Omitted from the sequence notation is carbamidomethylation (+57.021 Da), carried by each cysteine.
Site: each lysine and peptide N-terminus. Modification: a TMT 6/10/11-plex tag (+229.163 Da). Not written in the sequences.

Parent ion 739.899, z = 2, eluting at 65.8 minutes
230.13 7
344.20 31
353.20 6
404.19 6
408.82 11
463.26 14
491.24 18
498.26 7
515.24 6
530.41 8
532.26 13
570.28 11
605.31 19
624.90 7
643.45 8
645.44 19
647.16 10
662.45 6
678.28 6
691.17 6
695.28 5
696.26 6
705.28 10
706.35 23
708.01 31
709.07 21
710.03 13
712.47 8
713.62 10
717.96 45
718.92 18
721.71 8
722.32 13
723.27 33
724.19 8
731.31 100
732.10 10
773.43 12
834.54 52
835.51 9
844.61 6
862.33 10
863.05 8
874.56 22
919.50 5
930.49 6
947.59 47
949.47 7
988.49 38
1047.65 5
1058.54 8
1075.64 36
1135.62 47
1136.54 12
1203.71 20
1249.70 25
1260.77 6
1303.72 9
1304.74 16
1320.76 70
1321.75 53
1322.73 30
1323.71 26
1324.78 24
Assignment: NFNTQLQQTR
Estimated confidence: 99%
Modifications: only the fixed ones
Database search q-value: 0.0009
Protein: Laminin subunit beta-3 (Lamb3, Q61087)
Protein positions: 837-846
Species: Mus musculus
Order not shown by the fragments: none
Identified fragments: y3 (404.19); y4 (532.26); y5 (645.44); y6 (773.43); y7 (874.56); y8 (988.49); y9 (1135.62); b1 (344.20); b2 (491.24); b3 (605.31); b4 (706.35); b5 (834.54); b6 (947.59); b7 (1075.64); b8 (1203.71); b9 (1304.74); y4-NH3 (515.24); b6-NH3 (930.49); b7-NH3 (1058.54); a2 (463.26); a6 (919.50); a7 (1047.65); p-H2O²⁺ (731.31); b5 isotope (835.51); y9 isotope (1136.54)

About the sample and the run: The specimen is from Mus musculus. Whole eyes minus lens; reduction, alkylation, ethanol-chloroform precipitation, trypsin digestion, TMT11 labelling, pooled, high-pH reversed-phase fractionation into 12 fractions, SPS-MS3 on Orbitrap Fusion Lumos. Protease for the digest: trypsin. Tandem mass spectra were obtained on Orbitrap Fusion Lumos by means of CID fragmentation. Fragment tolerance: 0.5 m/z.